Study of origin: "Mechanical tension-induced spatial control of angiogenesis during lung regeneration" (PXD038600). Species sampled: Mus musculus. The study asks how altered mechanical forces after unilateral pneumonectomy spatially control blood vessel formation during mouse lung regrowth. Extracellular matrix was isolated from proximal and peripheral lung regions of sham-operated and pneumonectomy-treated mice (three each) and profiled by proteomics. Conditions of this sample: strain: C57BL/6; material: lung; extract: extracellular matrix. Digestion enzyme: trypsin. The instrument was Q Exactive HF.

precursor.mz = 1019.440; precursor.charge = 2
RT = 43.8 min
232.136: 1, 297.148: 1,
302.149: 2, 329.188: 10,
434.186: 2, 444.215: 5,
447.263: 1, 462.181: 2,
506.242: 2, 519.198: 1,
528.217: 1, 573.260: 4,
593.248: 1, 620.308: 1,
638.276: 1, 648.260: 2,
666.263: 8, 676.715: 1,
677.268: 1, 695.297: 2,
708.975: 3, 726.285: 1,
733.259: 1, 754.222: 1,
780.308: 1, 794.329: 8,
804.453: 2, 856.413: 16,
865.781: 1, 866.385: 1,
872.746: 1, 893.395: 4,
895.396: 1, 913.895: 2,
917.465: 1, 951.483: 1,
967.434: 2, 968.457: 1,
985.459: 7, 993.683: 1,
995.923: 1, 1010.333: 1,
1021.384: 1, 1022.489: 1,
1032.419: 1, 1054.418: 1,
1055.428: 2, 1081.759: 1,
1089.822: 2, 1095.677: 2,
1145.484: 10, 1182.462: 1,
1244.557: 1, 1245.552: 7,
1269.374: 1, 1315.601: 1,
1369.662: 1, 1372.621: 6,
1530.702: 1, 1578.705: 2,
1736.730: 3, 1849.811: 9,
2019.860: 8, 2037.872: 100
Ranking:
* GMLC(cam)GFGAVC(cam)EPSVEDPGR [99%]
Modified residues: carbamidomethylation on C4 and carbamidomethylation on C10
Chemical formula: C84H132N24O29S3
Intensity explained: 75%
Cleavages seen: 14 of 18
From protein: Agrin (Agrn, A2ASQ1)
Precursor neutral mass: 2036.865 Da
Stretches of unproven order: G1-M2, P12-V14, G18-R19
Fragment assignments:
m/z 2037.87: precursor
m/z 856.41: y(8)
m/z 1145.48: y(10)
m/z 329.19: y(3)
m/z 1849.81: y(17)
m/z 794.33: b(8)
m/z 666.26: b(6)
m/z 985.46: y(9)
m/z 1372.62: y(13)
m/z 444.22: y(4)
m/z 573.26: y(5)
m/z 893.40: b(9)
m/z 1736.73: y(16)
m/z 648.26: b(6)-18
m/z 967.43: y(9)-18
m/z 462.18: b(4)
m/z 302.15: b(3)
m/z 434.19: a(4)
m/z 232.14: y(2)
m/z 1315.60: y(12)
m/z 1244.56: y(11)
m/z 638.28: a(6)
m/z 519.20: b(5)
m/z 1182.46: b(11)